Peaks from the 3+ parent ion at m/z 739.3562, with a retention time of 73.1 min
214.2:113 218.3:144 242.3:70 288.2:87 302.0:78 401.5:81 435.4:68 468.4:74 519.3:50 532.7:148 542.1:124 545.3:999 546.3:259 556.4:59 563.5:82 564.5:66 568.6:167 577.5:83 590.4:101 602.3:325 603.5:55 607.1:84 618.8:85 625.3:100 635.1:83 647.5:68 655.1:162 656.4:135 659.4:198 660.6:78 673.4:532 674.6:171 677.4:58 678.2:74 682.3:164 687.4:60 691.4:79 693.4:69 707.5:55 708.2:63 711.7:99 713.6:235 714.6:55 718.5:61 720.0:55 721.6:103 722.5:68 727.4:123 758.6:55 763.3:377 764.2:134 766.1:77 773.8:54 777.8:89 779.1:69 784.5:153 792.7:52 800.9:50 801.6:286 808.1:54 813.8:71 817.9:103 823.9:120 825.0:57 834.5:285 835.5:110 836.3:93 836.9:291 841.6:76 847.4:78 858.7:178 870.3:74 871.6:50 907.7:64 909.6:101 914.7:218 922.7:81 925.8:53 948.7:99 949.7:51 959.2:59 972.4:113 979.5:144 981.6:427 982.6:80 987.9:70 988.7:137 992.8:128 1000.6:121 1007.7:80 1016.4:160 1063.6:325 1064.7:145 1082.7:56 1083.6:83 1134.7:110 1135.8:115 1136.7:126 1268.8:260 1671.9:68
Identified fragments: y2 +AK = 218.3, y5 +PTE = 545.3, y6 +Q = 673.4, y7 +Q = 801.6, y7++ = 401.5, y8 +F = 948.7, y9 +D = 1063.6, y10 +A = 1134.7, y11++ +T = 618.8, y13++ +AF = 727.4, y17++ = 987.9, b2 +[+57.0215]-AL = 242.3, b7 = 834.5, b8 +F = 981.6, b9 +T = 1082.7, b9++ = 542.1, b10++ +A = 577.5, b11 +D = 1268.8, b11++ = 635.1, b14 +FQQ = 1671.9, y6-NH3 = 656.4, y7-NH3 = 784.5, y13-H2O++ = 718.5, a2 = 214.2, y9++ or b9-H2O++ = 532.7, b6 or b13-H2O++ = 763.3, y5 isotope = 546.3, y6 isotope = 674.6, b7 isotope = 835.5, y8 isotope = 949.7, b8 isotope = 982.6, y9 isotope = 1064.7
Best hit: [+57.0215]-ALYQTEAFTADFQQPTEAK, probability 65% or ALYQTE[+57.0215]AFTADFQQPTEAK, probability 10%
Positional isomers that this scan does not fully resolve.
Measured neutral mass: 2215.047 Da

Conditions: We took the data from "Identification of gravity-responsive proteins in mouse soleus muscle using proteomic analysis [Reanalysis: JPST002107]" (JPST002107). In terms of species, the sample is from Mus musculus. Sample conditions: strain: C57BL/6J; material: soleus muscle; treatment: spaceflight. The proteins had been digested by trypsin. Instrument | LTQ Orbitrap Elite. Fragment masses are of low resolution, good to about 0.5 m/z.